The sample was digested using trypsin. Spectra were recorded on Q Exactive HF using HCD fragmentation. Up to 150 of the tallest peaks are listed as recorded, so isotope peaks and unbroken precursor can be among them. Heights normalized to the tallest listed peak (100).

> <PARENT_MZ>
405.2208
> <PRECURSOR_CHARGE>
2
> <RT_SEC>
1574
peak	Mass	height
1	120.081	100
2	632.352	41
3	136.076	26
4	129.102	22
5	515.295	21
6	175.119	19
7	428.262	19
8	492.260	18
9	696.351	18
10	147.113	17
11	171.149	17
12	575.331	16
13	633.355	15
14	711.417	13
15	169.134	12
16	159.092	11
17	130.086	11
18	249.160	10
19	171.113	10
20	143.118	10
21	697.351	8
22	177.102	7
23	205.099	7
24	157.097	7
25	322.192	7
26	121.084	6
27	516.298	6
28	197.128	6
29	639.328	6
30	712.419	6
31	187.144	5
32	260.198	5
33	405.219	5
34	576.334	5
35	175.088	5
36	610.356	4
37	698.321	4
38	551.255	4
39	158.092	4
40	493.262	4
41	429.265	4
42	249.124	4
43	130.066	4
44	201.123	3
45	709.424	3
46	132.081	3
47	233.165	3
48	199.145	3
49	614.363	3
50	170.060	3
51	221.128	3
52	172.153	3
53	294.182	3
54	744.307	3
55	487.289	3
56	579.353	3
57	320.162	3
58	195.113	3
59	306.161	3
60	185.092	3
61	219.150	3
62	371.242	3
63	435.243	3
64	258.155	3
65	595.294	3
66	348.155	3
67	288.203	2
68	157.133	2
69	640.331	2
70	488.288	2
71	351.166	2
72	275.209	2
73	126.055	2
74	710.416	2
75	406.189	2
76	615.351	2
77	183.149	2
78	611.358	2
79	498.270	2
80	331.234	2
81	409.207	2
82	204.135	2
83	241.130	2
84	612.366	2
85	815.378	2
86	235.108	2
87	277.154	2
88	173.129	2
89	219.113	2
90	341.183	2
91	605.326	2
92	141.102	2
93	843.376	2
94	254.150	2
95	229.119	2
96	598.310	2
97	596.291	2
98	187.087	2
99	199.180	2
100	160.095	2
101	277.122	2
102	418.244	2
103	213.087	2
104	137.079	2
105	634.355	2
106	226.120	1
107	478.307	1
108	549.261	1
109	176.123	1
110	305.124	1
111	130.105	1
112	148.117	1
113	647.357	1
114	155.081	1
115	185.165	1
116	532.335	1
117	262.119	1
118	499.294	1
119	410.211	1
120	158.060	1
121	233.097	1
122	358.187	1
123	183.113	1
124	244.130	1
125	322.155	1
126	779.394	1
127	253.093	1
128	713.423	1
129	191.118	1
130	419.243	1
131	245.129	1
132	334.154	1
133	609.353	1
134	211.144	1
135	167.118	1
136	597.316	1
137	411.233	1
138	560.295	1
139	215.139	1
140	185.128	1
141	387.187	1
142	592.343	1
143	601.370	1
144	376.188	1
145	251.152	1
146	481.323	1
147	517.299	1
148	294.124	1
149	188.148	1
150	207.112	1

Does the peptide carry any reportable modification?
Yes, this peptide has oxidation on M6.

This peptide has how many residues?
7 amino acid residues.

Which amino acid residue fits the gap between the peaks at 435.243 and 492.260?
gap=57.017; residue=glycine (G); residue mass=57.021

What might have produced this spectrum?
{"LGFGLM(ox)R": "98%"}

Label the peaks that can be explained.
* 175.119 = y1
* 322.155 = y2
* 435.243 = y3
* 492.260 = y4
* 639.328 = y5
* 696.351 = y6
* 171.113 = b2
* 158.092 = y1-17
* 258.155 = y2-64
* 305.124 = y2-17
* 371.242 = y3-64
* 428.262 = y4-64
* 575.331 = y5-64
* 632.352 = y6-64
* 143.118 = a2
* 405.219 = parent^2
* 262.119 = int(GFG)
* 120.081 = imm(F)
* 121.084 = imm(F) isotope
* 176.123 = y1 isotope
* 429.265 = y4-64 isotope
* 493.262 = y4 isotope
* 576.334 = y5-64 isotope
* 633.355 = y6-64 isotope
* 634.355 = y6-64 2nd isotope
* 640.331 = y5 isotope
* 697.351 = y6 isotope

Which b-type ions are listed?
b2.

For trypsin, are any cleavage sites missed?
No.

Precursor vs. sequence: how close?
The m/z calculates to 405.2205, so the error is +0.6 ppm.